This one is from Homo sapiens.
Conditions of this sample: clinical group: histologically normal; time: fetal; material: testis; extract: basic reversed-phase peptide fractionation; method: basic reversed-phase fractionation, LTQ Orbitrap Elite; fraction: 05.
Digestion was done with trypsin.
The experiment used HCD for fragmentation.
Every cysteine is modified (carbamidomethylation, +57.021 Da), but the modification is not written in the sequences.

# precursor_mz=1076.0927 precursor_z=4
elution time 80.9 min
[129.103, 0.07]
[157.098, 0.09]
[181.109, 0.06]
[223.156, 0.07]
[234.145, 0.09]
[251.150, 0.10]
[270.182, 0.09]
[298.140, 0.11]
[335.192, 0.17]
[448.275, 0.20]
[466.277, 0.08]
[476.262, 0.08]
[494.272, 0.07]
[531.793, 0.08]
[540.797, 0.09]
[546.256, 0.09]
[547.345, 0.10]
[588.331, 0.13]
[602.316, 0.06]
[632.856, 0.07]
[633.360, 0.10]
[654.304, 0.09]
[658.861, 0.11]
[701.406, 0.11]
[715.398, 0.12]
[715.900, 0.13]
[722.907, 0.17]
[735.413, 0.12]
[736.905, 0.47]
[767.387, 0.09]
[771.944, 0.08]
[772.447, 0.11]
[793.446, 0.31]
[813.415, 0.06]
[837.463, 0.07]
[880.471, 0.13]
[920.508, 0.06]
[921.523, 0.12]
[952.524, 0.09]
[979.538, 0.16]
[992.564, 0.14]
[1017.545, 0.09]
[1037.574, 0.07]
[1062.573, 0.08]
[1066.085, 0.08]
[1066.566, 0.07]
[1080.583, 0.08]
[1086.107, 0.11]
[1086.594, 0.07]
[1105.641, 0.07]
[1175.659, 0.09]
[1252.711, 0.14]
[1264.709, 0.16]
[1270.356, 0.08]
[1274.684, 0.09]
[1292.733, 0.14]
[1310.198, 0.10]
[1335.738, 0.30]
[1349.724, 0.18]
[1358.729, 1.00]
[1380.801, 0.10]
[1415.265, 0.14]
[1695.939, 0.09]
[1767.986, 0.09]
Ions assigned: y2 = 234.145, y3 = 335.192, y4 = 448.275, y5 = 547.345, y7 = 735.413, y9 = 921.523, y10 = 992.564, y11 = 1105.641, y12 = 1252.711, y13 = 1380.801, y16 = 1695.939, y18^2 = 952.524, y20^2 = 1037.574, y21^2 = 1086.107, y24^2 = 1274.684, y25^2 = 1310.198, y26^2 = 1358.729, y27^2 = 1415.265, y34^2 = 1767.986, b1 = 157.098, b2 = 270.182, b4 = 494.272, b5 = 654.304, b6 = 767.387, b7 = 880.471, b8 = 979.538, b9 = 1080.583, b9^2 = 540.797, b11 = 1264.709, b11^2 = 632.856, b12 = 1335.738, b13^2 = 736.905, b14^2 = 793.446, y26-18^2 = 1349.724, b4-18 = 476.262, b9-18 = 1062.573, b9-18^2 = 531.793, b10-18 = 1175.659, b10-18^2 = 588.331, a1 = 129.103, a4 = 466.277, int. HL-28 = 223.156, int. HL = 251.150, int. PAE = 298.140, int. PAEFT = 546.256, b11^2 isotope = 633.360
Rank 1: (+43.01)-LLSHCLLVTLAAHLPAEFTPAVHASLDKFLASVSTVLTSK
Conf.: 0.99
Other candidates: none
Modified residues: carbamylation on the N-terminus; Calculated mass: 4300.3294 Da; Cleavages seen: 28 of 39; Source protein: Hemoglobin subunit alpha (HBA1, P69905); Protein positions: 101-140; Taxon: Homo sapiens